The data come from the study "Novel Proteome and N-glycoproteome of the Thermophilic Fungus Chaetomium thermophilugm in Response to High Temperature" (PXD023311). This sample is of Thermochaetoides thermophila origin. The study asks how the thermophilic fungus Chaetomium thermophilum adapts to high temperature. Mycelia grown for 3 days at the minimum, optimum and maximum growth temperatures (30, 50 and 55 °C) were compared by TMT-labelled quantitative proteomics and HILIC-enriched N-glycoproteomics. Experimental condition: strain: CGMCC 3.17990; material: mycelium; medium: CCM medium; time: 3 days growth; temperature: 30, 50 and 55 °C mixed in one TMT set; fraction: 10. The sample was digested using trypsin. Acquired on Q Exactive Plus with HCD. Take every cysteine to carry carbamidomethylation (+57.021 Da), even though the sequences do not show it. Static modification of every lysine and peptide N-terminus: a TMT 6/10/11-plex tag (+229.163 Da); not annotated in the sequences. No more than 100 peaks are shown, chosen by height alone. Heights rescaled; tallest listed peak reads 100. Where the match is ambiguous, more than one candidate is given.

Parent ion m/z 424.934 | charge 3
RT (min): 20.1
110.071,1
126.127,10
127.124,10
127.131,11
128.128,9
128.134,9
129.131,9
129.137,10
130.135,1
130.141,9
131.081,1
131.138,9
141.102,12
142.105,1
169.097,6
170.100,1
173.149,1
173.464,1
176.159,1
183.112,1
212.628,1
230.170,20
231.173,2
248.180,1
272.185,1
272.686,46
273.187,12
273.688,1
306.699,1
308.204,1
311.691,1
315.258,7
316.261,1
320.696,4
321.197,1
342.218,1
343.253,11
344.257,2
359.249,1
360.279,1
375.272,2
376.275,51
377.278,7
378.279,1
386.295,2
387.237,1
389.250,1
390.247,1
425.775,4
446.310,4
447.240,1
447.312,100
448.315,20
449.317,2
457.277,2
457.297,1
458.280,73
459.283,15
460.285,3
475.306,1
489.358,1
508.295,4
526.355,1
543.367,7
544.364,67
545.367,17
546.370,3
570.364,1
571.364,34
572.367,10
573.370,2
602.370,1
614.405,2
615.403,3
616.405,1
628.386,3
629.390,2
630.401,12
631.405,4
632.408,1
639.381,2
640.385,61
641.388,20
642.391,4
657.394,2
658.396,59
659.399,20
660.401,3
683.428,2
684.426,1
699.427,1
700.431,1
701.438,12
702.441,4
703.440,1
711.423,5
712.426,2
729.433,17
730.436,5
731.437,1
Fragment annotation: 376.28 [y1]; 447.31 [y2]; 544.36 [y3]; 272.69 [y3++]; 615.40 [y4]; 308.20 [y4++]; 343.25 [b1]; 458.28 [b2]; 571.36 [b3]; 658.40 [b4]; 729.43 [b5]; 359.25 [y1-NH3]; 526.36 [y3-H2O]; 640.39 [b4-H2O]; 711.42 [b5-H2O]; 315.26 [a1]; 543.37 [a3]; 630.40 [a4]; 701.44 [a5]; 141.10 [int. AP-CO]; 169.10 [int. AP]; 230.17 [tag ion]; 126.13 [tag reporter]; 127.12 [tag reporter]; 127.13 [tag reporter]; 128.13 [tag reporter]; 128.13 [tag reporter]; 129.13 [tag reporter]; 129.14 [tag reporter]; 130.14 [tag reporter]; 130.14 [tag reporter]; 131.14 [tag reporter]; 142.11 [int. AP-CO isotope]; 170.10 [int. AP isotope]; 231.17 [tag ion isotope]; 273.19 [y3++ isotope]; 273.69 [y3++ 2nd isotope]; 316.26 [a1 isotope]; 344.26 [b1 isotope]; 377.28 [y1 isotope]; 378.28 [y1 2nd isotope]; 448.32 [y2 isotope]; 449.32 [y2 2nd isotope]; 459.28 [b2 isotope]; 460.29 [b2 2nd isotope]; 545.37 [y3 isotope]; 546.37 [y3 2nd isotope]; 572.37 [b3 isotope]; 573.37 [b3 2nd isotope]; 616.41 [y4 isotope]; 631.41 [a4 isotope]; 632.41 [a4 2nd isotope]; 641.39 [b4-H2O isotope]; 642.39 [b4-H2O 2nd isotope]; 659.40 [b4 isotope]; 660.40 [b4 2nd isotope]; 702.44 [a5 isotope]; 703.44 [a5 2nd isotope]; 712.43 [b5-H2O isotope]; 730.44 [b5 isotope]; 731.44 [b5 2nd isotope]
Peptide matches:
1. IDLSAPAK: confident, 99%
Chemical formula: C52[13C]8H103N11[15N]2O16
Calculated monoisotopic mass: 1271.7855 Da
Share of listed intensity explained: 94%
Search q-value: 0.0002
Protein: Phosphoacetylglucosamine mutase (CTHT_0052760, G0SDR9)
Neutral mass: 1271.780 Da